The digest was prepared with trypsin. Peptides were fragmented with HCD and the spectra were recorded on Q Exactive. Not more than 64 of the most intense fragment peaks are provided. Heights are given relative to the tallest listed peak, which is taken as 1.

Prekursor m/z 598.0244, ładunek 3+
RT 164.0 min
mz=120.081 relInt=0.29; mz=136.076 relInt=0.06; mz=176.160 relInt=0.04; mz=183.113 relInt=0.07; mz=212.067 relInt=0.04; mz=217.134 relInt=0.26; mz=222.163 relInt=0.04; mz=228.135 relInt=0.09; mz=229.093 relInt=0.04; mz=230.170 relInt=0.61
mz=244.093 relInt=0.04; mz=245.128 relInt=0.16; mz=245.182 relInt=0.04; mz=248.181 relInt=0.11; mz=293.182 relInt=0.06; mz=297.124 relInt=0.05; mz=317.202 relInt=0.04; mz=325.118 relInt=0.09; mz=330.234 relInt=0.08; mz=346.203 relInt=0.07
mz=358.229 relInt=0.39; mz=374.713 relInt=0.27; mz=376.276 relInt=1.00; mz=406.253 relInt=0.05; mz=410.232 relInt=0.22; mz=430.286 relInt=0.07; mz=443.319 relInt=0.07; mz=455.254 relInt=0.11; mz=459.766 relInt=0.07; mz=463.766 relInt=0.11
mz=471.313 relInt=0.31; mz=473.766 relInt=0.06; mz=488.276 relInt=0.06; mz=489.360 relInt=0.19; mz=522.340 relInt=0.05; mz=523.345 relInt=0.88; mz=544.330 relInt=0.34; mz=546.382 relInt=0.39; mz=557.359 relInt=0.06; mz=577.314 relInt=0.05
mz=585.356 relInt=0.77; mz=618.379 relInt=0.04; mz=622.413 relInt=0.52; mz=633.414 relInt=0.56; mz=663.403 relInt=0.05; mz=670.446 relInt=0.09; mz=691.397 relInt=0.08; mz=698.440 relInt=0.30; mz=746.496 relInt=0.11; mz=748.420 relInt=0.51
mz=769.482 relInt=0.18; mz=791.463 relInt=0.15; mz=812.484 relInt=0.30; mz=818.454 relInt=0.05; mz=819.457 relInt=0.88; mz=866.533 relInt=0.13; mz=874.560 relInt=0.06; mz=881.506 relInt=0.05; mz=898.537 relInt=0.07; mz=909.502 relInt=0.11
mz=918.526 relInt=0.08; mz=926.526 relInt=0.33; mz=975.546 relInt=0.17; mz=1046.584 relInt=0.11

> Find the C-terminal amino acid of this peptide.
Lysine (K)

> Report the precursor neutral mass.
1791.051 Da = 3 × (m/z − 1.00728).

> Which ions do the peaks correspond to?
376.276 = y1, 489.360 = y2, 245.182 = y2++, 546.382 = y3, 633.414 = y4, 746.496 = y5, 874.560 = y7, 317.202 = b1, 430.286 = b2, 544.330 = b3, 691.397 = b4, 748.420 = b5, 819.457 = b6, 918.526 = b7, 975.546 = b8, 1046.584 = b9, 663.403 = a4, 791.463 = a6, 228.135 = int(GAV), 120.081 = immonium F, 230.170 = intact tag

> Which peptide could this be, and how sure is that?
1) (tmt)-SLNFGAVGALSGIK(tmt) [90%]

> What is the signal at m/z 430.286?
The peak at m/z 430.286 is b2: the first 2 residues (SL), charge 1+.

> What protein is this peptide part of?
Threonine aspartase 1 (TASP1, Q9H6P5), residues 124 to 137.

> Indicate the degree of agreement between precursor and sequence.
Calculated m/z: 598.0293; error: -8.2 ppm.

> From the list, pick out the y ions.
y1, y2, y3, y4, y5 and y7.